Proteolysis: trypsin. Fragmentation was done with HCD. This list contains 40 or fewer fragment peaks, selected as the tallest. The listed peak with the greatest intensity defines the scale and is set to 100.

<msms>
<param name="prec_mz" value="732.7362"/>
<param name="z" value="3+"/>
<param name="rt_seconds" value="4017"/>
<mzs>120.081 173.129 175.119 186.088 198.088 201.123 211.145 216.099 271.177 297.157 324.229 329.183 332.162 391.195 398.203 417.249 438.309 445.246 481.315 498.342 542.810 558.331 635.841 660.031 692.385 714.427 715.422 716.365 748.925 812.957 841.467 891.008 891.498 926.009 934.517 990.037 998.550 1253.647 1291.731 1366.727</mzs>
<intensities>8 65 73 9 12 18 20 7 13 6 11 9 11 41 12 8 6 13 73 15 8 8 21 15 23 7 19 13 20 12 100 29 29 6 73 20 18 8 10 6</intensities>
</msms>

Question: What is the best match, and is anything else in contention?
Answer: SLQSVGQIIGEVLRPLDSER 0.99

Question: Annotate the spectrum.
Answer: y15^2 at 841.47; y1 at 175.12; y17^2 at 934.52; a2 at 173.13; y3 at 391.20; y16^2 at 891.01; y12^2 at 692.39; y11^2 at 635.84; int. PL at 211.15; y18-NH3^2 at 990.04; y13^2 at 748.93; y18^2 at 998.55; b2 at 201.12; y6 at 716.37; int. QS-H2O at 198.09; y14^2 at 812.96; b4-H2O at 398.20; int. GQ at 186.09; b3 at 329.18; y11-NH3 at 1253.65; y9^2 at 542.81; int. QS at 216.10; y17-NH3^2 at 926.01; y12-NH3 at 1366.73